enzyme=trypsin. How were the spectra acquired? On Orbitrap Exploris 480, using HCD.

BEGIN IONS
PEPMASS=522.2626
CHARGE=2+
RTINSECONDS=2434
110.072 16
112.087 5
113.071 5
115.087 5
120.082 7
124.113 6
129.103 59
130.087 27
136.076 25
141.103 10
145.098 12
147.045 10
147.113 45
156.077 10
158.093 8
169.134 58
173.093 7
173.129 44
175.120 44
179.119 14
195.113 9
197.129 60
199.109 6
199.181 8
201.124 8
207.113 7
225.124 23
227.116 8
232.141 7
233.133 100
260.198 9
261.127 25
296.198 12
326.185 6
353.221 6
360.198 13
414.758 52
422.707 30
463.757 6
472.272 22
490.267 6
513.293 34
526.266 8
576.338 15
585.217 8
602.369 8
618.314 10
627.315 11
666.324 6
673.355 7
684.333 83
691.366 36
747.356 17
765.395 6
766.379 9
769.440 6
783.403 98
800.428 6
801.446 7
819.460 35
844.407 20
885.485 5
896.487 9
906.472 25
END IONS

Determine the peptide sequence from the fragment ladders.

Precursor m/z 522.2626 at 2+ works out to 1042.511 Da neutral mass.

y series, C-terminal end first, starting from the mass of water plus a proton (19.018):
y1 175.120: +156.102 = R
y? 526.266: +351.146 = residues not identified by this step
y? 627.315: +101.049 = T
y? 684.333: +57.018 = G
y? 783.403: +99.070 = V
y? 896.487: +113.084 = L/I
From the final y ion to the full peptide (MH+): 147.03 = M(+15.99)

The b ladder begins at 1.007 (a proton) and is read from the N-terminus:
b2 261.127: +260.120 = a gap consistent with L/I + M(+15.99), or P + Y
b3 360.198: +99.071 = V

The steps fix M[Oxidation]LVGT(351.146 Da)R, where a mass stands for residues that they leave open. Read L as L or I.

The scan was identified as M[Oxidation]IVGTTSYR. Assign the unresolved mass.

- TSY: calculated 351.143, observed 351.146
Its calculated mass is 1042.512 Da, and the precursor gives 1042.511.

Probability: 99%
Peaks accounted for:
112.087: imm. R-NH3
136.076: imm. Y
158.093: y1-NH3
175.120: y1
197.129: b2-CH4SO
233.133: a2
261.127: b2
296.198: b3-CH4SO
353.221: b4-CH4SO
360.198: b3
490.267: precursor-CH4SO 2+
526.266: y4
627.315: y5
666.324: y6-H2O
684.333: y6
765.395: y7-H2O
766.379: y7-NH3
783.403: y7
896.487: y8